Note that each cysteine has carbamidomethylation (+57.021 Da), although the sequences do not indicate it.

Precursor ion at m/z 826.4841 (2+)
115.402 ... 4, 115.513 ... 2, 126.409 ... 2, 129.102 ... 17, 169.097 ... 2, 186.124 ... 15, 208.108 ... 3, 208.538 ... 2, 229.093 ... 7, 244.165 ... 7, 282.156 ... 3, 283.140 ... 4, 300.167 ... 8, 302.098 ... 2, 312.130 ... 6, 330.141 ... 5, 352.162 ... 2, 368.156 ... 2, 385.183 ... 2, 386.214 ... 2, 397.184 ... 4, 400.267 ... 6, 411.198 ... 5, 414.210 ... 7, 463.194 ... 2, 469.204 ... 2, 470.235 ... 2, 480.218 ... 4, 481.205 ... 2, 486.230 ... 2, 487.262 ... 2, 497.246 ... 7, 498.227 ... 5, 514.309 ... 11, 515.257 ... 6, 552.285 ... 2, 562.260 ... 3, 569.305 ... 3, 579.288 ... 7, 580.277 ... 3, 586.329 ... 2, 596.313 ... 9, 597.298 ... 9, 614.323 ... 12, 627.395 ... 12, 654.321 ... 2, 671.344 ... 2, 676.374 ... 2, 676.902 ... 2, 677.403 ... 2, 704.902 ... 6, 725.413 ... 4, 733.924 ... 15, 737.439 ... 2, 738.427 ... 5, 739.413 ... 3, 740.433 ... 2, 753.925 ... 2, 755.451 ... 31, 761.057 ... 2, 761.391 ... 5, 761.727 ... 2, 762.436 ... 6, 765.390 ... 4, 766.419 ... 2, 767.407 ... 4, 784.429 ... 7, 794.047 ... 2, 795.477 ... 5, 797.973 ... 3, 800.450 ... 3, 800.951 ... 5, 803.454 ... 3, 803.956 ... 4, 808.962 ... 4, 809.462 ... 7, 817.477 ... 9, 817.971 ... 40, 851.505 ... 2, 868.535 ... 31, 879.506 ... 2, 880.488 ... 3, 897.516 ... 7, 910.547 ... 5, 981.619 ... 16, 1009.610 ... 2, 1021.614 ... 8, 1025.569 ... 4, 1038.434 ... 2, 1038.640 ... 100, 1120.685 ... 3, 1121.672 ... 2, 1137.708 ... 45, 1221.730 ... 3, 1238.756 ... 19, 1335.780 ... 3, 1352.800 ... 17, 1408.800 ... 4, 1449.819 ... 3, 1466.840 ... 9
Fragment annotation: 1038.64 is y9, 1137.71 is y10, 817.97 is p-NH3^2, 755.45 is y6, 868.54 is y7, 1238.76 is y11, 1352.80 is y12, 129.10 is y1-H2O, 981.62 is y8, 186.12 is b2, 733.92 is y13^2, 627.40 is y5, 614.32 is b6, 514.31 is y4, 1466.84 is y13, 817.48 is p-H2O^2, 596.31 is b6-H2O, 597.30 is b6-NH3, 300.17 is b3, 1021.61 is y9-NH3, 229.09 is internal NN, 244.17 is y2, 414.21 is b4, 897.52 is b9, 784.43 is b8, 497.25 is b5-H2O, 515.26 is b5, 400.27 is y3, 704.90 is b13^2, 312.13 is internal NNT-H2O, 330.14 is internal NNT, 498.23 is b5-NH3, 738.43 is y6-NH3, 725.41 is y13-NH3^2, 283.14 is b3-NH3, 1408.80 is b13, 767.41 is b8-NH3, 397.18 is b4-NH3, 1025.57 is b10, 282.16 is b3-H2O, 1120.69 is y10-NH3, 797.97 is y14^2, 1449.82 is y13-NH3, 1335.78 is y12-NH3, 1221.73 is y11-NH3, 880.49 is b9-NH3, 766.42 is b8-H2O, 677.40 is y12^2 isotope, 586.33 is a6, 671.34 is b7, 676.90 is y12^2, 851.51 is y7-NH3, 879.51 is b9-H2O, 169.10 is b2-NH3, 654.32 is b7-NH3, 386.21 is a4, 487.26 is a5
Ranked matches:
  GKNNTVGLIQLNRPK (99%)
PTMs: none | Protein's organism: Homo sapiens | Neutral mass: 1650.954 Da | Order not shown by the fragments: P14-K15

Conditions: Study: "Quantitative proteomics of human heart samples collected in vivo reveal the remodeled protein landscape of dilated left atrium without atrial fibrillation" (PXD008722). Sampled organism(s): Homo sapiens. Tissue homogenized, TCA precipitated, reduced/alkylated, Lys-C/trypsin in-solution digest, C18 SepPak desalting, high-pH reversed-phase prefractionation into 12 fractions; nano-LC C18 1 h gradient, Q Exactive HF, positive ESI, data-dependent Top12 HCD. Recorded for this sample: material: right atrium biopsy; clinical group: mitral valve regurgitation; fraction: 6. Proteolysis: trypsin. Ions fragmented via HCD.